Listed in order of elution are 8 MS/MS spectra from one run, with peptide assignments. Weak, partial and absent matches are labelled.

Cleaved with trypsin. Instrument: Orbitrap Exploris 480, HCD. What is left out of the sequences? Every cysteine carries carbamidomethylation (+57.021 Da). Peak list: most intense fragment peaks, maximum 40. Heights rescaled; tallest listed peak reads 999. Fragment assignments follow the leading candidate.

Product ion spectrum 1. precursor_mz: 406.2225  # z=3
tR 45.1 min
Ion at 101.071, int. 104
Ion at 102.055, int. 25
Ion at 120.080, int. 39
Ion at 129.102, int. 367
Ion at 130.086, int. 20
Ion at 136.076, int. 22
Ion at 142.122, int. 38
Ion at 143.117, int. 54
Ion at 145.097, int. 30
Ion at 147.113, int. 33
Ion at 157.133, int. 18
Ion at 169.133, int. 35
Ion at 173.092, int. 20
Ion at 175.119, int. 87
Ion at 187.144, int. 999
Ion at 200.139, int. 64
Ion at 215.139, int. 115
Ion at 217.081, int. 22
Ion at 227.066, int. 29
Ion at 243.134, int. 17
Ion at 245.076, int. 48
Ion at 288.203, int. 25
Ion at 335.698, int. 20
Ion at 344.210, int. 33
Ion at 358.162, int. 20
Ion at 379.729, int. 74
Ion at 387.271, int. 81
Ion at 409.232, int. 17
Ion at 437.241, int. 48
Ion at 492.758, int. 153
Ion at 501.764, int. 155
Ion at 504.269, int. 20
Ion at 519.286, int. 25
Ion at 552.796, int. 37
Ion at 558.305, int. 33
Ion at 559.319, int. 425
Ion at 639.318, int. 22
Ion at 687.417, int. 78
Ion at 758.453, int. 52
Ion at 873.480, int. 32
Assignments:
187.14,a2
559.32,y5
501.76,y9^2
492.76,y9-H2O^2
215.14,b2
175.12,y1
387.27,y3
687.42,y6
379.73,y7^2
200.14,int AK
758.45,y7
437.24,y8^2
245.08,int ED
344.21,y6^2
558.31,y10^2
873.48,y8
227.07,int ED-H2O
102.06,imm. E
288.20,y2
217.08,int ED-CO
358.16,int IED
335.70,y6-NH3^2
243.13,int IE
First choice: TIEDAKGDVIR
Posterior probability: 0.99
Matched intensity: 75%
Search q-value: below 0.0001
Observed mass: 1215.646 Da

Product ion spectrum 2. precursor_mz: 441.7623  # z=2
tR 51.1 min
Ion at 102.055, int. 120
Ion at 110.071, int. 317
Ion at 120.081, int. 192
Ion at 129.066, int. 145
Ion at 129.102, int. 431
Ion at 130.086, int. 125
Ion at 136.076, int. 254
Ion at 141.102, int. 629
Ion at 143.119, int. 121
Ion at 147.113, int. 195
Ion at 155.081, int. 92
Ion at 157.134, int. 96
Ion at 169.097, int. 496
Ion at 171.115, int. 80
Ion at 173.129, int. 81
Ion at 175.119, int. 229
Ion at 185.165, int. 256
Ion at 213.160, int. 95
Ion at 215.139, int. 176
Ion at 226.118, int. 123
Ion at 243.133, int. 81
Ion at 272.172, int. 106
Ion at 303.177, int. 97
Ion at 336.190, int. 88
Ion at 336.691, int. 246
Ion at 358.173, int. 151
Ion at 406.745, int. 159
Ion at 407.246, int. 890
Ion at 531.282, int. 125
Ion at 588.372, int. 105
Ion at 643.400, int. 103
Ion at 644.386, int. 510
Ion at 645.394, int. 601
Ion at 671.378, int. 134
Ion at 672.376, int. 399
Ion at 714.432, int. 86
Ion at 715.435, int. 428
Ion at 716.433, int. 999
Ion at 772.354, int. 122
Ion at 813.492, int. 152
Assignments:
141.10,a2
169.10,b2
175.12,y1
303.18,y3
714.43,y8
First choice: APAGGLIGAR
Posterior probability: 0.90
Matched intensity: 16%
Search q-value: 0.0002
Observed mass: 881.510 Da

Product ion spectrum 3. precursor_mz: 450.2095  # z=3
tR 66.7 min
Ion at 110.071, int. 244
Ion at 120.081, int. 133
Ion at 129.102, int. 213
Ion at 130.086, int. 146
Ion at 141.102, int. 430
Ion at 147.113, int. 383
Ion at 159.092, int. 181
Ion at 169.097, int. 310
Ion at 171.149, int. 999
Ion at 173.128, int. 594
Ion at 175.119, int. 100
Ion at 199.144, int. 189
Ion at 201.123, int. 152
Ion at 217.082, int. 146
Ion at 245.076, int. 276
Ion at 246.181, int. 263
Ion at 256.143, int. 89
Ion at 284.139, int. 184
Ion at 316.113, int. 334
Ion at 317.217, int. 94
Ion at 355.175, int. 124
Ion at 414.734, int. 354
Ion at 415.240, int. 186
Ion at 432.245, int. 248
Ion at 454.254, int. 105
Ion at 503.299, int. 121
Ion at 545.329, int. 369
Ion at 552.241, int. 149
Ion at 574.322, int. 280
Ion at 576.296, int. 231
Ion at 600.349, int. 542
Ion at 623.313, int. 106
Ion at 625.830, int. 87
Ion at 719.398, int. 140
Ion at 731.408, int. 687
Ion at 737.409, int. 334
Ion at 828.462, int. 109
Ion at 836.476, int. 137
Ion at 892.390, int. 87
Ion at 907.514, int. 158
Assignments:
147.11,y1
245.08,b2
110.07,imm. H
576.30,y5
129.10,y1-H2O
130.09,y1-NH3
217.08,a2
First choice: DEVYHENSDLK
Posterior probability: 0.90
Matched intensity: 16%
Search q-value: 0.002
Observed mass: 1347.607 Da
Another precursor seems to contribute: VVDEAVHPWGIK/3 at m/z 450.58, with b2 199.14, y3 317.22, y4 503.30, y5 600.35, y6 737.41, y7 836.48, y8 907.51

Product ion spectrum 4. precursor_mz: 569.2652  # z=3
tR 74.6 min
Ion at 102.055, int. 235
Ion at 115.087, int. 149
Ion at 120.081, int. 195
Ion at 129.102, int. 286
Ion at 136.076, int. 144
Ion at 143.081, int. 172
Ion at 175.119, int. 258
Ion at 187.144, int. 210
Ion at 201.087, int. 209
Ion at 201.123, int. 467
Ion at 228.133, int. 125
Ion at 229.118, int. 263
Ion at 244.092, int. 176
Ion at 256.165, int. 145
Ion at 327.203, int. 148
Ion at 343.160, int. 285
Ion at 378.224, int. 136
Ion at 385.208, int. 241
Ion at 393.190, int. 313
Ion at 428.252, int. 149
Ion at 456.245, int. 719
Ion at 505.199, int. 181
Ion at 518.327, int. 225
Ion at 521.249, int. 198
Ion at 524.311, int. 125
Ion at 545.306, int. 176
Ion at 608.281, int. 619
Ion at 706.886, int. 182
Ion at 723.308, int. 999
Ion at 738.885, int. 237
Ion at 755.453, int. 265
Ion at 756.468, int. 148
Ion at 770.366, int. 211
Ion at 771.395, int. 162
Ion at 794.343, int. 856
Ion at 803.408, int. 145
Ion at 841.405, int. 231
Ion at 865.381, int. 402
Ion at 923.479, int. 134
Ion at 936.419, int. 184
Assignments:
723.31,y6
794.34,y7
456.25,int INEV
608.28,y5
201.12,int EV-CO
865.38,y8
393.19,y3
343.16,int NEV
229.12,int EV
175.12,y1
102.06,imm. E
841.41,b9
770.37,b8
201.09,int AE
521.25,y4
936.42,y9
244.09,int NE
143.08,int AA
115.09,int AA-CO
228.13,b3
First choice: GGINEVAEAAADSQSMR
Posterior probability: 0.99
Matched intensity: 66%
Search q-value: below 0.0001
Observed mass: 1704.774 Da

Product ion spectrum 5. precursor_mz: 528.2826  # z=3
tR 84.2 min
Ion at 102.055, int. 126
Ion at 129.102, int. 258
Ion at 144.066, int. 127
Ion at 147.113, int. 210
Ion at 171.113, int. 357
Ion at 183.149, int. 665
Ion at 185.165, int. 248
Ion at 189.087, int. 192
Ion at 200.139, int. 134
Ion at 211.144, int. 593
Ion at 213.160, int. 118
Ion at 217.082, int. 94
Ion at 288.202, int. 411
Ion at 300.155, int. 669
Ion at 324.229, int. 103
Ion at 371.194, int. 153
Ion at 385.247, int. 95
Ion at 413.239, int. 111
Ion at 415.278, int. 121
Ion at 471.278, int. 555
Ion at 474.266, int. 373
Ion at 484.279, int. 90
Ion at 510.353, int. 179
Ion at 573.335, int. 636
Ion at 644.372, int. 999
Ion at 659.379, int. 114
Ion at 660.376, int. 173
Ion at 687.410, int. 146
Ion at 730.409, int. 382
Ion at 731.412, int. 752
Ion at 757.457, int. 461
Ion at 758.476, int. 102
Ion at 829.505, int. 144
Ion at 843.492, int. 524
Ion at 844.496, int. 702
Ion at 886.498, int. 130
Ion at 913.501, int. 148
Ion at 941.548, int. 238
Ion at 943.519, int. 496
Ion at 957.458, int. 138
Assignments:
129.10,y1-H2O
147.11,y1
189.09,a2
913.50,y9
102.06,imm. E
217.08,b2
First choice: DTPDLKGPIEALGEK
Posterior probability: 0.60
Observed mass: 1581.826 Da
Another precursor seems to contribute: LGELAVADLR/2 at m/z 528.80, with b2 171.11, y2 288.20, b3 300.16, b4 413.24, y4 474.27, b5 484.28, y5 573.34, y6 644.37, y7 757.46, y8 886.50, y9 943.52

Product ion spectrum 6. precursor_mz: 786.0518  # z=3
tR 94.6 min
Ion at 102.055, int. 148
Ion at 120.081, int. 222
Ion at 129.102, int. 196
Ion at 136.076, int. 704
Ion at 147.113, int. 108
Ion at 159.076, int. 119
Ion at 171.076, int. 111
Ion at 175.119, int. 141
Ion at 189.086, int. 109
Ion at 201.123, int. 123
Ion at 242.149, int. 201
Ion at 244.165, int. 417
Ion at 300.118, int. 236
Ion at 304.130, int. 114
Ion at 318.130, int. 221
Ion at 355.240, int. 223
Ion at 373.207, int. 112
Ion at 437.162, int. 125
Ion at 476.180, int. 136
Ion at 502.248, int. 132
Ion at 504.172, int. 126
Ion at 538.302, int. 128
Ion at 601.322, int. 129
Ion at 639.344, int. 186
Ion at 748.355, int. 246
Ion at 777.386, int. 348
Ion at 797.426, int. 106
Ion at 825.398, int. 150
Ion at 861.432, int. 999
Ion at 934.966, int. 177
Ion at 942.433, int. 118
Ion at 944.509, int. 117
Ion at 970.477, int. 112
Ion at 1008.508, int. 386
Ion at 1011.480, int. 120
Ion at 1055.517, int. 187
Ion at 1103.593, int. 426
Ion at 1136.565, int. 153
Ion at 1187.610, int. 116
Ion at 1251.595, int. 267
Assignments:
861.43,y16^2
136.08,imm. Y
300.12,b3-H2O
120.08,imm. F
318.13,b3
242.15,int AAV
129.10,y1-H2O
1055.52,y8
934.97,y17^2
1136.57,y9-H2O
102.06,imm. E
942.43,y7
970.48,y18^2
171.08,b2-H2O
189.09,b2
147.11,y1
First choice: TSEVAFPGGVDAAVLYQESCKK
Posterior probability: 0.90
Matched intensity: 47%
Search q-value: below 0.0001
Observed mass: 2355.134 Da
Another precursor seems to contribute: ASYDQFLM(+15.99)VEEPK/2 at m/z 786.87, with b2 159.08, y2 244.17, y3 373.21, y4 502.25, y5 601.32, y6 748.36, y8 1008.51, y10 1251.60

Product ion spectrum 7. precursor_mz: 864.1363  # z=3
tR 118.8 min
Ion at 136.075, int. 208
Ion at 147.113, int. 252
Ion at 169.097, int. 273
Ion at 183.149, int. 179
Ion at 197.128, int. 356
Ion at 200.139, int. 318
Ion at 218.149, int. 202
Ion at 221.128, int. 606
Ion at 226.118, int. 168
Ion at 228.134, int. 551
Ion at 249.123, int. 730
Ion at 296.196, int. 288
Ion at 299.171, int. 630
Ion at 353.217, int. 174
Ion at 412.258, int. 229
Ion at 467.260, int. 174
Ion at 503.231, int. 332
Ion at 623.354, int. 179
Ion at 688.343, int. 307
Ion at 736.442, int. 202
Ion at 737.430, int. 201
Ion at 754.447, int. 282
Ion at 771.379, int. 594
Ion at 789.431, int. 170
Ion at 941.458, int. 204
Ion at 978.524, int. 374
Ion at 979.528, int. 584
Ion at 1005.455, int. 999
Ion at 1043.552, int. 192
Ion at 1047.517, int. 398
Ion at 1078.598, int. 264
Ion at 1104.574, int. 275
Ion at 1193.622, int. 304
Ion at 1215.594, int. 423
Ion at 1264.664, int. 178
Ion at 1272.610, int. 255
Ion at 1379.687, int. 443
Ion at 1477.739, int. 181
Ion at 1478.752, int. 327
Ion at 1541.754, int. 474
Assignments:
1005.46,y9
299.17,b3
771.38,y15^2
228.13,b2
1541.75,y15
1215.59,y11
197.13,int VP
503.23,y9^2
200.14,a2
296.20,int VPV
754.45,b8
169.10,int PA
1272.61,y12
147.11,y1
412.26,b4
941.46,y9-CH4SO
218.15,y2
736.44,b8-H2O
353.22,int VGVP
First choice: NLAISVGVPVVPATGPLPEDM(+15.99)AEVAK
Posterior probability: 0.90
Matched intensity: 52%
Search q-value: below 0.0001
Observed mass: 2589.387 Da

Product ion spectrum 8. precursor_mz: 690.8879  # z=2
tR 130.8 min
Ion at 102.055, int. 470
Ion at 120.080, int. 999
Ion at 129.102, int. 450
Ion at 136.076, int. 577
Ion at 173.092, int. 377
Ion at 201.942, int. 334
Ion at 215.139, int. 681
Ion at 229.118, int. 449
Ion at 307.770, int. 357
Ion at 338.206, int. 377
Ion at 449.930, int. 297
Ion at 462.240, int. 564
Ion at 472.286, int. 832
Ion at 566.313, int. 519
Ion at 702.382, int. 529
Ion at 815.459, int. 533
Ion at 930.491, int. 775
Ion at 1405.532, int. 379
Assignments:
472.29,y4
930.49,y8
815.46,y7
702.38,y6
566.31,b5
102.06,imm. E
338.21,b3
First choice: (-17.03)-QLILDLTEPLSR
Posterior probability: 0.90
Matched intensity: 42%
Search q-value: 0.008
Observed mass: 1379.761 Da